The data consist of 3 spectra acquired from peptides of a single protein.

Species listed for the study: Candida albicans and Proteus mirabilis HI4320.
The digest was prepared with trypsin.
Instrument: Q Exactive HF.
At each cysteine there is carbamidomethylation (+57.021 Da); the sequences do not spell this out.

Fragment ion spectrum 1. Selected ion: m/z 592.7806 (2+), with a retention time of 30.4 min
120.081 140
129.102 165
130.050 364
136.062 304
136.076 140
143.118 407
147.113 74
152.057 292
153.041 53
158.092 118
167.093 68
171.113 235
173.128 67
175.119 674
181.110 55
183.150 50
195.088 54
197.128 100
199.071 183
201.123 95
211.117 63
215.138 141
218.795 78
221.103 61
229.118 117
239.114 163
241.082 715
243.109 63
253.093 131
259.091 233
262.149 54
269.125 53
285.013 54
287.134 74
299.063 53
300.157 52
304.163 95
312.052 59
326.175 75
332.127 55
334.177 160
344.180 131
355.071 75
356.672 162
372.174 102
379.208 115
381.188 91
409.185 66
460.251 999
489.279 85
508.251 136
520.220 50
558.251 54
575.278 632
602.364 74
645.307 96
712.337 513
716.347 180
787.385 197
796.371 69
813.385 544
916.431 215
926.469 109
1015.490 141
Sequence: [+42.0106]-SELTHDGVER, 0.99
Peak identities:
- 460.251: y4
- 241.082: b2-H2O
- 175.119: y1
- 575.278: y5
- 813.385: y7
- 712.337: y6
- 130.050: b1
- 259.091: b2
- 239.114: int. TH
- 356.672: y6++
- 215.138: int. LT
- 253.093: int. HD
- 344.180: a3
- 158.092: y1-NH3
- 229.118: int. VE
- 926.469: y8
- 372.174: b3
- 197.128: int. LT-H2O
- 304.163: y2
- 201.123: int. VE-CO
- 287.134: y2-NH3
- 409.185: int. HDGV
- 211.117: int. TH-CO
- 221.103: int. TH-H2O
- 558.251: y5-NH3
Apparently also in the isolation window: AVVEAAHEFGR, charge 2, m/z 593.30; its peaks: b2 171.113, y3 379.208, y4 508.251, y5 645.307, y6 716.347, y7 787.385, y8 916.431, y9 1015.490

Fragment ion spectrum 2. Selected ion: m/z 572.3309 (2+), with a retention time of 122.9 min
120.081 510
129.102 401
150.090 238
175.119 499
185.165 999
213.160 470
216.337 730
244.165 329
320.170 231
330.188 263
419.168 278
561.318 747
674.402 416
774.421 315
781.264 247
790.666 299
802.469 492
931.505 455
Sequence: VLEQIAALMR, 0.99
Peak identities:
- 185.165: a2
- 561.318: y5
- 175.119: y1
- 802.469: y7
- 213.160: b2
- 931.505: y8
- 674.402: y6

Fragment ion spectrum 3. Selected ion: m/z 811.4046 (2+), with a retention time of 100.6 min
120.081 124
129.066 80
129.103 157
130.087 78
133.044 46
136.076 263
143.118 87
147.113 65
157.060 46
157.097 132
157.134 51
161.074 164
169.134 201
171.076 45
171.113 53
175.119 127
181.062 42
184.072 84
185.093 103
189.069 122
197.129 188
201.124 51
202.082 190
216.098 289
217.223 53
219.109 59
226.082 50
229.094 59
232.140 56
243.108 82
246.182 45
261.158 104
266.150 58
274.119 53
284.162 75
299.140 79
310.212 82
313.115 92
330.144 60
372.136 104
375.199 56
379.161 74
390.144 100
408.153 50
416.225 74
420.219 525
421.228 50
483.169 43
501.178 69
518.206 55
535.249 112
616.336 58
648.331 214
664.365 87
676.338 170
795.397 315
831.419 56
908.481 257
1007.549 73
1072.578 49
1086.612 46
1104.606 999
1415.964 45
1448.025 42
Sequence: GMSNQPVLFLDSTGR, 0.99
Peak identities:
- 1104.606: y10
- 420.219: y4
- 795.397: y7
- 908.481: y8
- 648.331: y6
- 169.134: int. PV-CO
- 202.082: int. SN
- 197.129: int. PV
- 161.074: a2
- 175.119: y1
- 120.081: Imm-F
- 189.069: b2
- 535.249: y5
- 261.158: int. LF
- 372.136: b4-H2O
- 390.144: b4
- 184.072: int. SN-H2O
- 243.108: int. NQ
- 310.212: int. PVL
- 1007.549: y9
- 501.178: b5-NH3
- 232.140: y2
- 518.206: b5

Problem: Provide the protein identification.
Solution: DNA topoisomerase 4 subunit A (parC, B4F2J2, Proteus mirabilis).

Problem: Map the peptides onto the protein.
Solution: SELTHDGVER (2-11), VLEQIAALMR (270-279), GMSNQPVLFLDSTGR (541-555).

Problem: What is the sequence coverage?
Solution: In residues: 35 of 985, or 4%.